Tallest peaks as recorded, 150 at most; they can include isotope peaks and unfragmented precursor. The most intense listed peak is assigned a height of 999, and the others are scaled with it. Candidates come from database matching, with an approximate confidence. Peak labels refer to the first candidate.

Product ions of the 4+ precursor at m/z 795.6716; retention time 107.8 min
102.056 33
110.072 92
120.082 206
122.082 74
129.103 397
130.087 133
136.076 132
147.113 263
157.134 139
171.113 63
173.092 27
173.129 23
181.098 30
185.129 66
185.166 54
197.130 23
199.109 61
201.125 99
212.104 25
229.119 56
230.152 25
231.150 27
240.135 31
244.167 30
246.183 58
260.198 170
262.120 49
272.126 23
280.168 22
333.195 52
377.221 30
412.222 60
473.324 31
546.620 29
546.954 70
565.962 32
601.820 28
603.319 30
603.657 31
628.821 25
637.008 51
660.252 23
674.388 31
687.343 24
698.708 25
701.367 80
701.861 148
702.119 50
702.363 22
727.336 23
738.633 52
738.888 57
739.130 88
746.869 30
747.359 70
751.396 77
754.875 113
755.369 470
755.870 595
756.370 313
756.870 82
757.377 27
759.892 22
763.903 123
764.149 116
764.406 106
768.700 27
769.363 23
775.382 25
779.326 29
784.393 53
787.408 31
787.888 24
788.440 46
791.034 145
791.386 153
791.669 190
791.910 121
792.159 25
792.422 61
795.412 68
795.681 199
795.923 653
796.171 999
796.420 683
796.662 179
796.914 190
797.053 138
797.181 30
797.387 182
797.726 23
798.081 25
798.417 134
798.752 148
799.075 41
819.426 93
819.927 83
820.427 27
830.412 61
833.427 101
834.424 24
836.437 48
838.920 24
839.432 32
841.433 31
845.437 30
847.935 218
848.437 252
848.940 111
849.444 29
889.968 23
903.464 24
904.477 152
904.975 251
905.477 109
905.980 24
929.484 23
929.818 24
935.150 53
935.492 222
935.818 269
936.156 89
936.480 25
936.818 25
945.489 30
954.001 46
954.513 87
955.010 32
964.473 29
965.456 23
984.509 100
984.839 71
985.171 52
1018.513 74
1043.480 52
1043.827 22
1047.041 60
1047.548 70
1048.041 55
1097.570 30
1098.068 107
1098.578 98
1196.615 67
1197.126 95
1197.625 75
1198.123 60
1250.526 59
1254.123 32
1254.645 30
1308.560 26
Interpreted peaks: 102.056 imm E; 110.072 imm H; 120.082 imm F; 129.103 y1-H2O; 130.087 y1-NH3; 147.113 y1; 230.152 b2; 246.183 y2; 377.221 b3; 412.222 internal-PTVN; 473.324 y4; 546.620 y15+++; 603.319 y17+++; 603.657 y17+++ 13C; 628.821 b12-NH3++; 674.388 b6; 701.367 y13++; 788.440 b7; 798.081 y23+++; 819.426 y15++; 819.927 y15++ 13C; 820.427 y15++ 13C2; 838.920 y16-H2O++; 839.432 y16-NH3++; 847.935 y16++; 848.437 y16++ 13C; 848.940 y16++ 13C2; 849.444 y16++ 13C3; 889.968 b17++; 904.477 y17++; 904.975 y17++ 13C; 905.477 y17++ 13C2; 905.980 y17++ 13C3; 935.150 y27+++; 945.489 y18-NH3++; 954.001 y18++; 1018.513 b20++; 1047.041 y20++; 1047.548 y20++ 13C; 1048.041 y20++ 13C2; 1097.570 y21++; 1196.615 y23++; 1197.126 y23++ 13C; 1197.625 y23++ 13C2; 1198.123 y23++ 13C3
Proposed sequence: KTFPTVNPTTGEVIGHVAEGDRADVDRAVK
ID confidence: 99%
Not ruled out: none in contention
PTMs: none | Chemical formula: C137H223N41O46 | Calculated mass: 3178.6371 Da | Mass error: +6.3 ppm | Protein: Aldehyde dehydrogenase X, mitochondrial (ALDH1B1, P30837) | Residues: 52-81 | Species: Homo sapiens | Observed mass: 3178.657 Da

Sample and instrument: Origin (species): Homo sapiens. Recorded for this sample: method: Q Exactive, LC-MS/MS. Proteins were proteolysed with trypsin. Fragmentation used: HCD.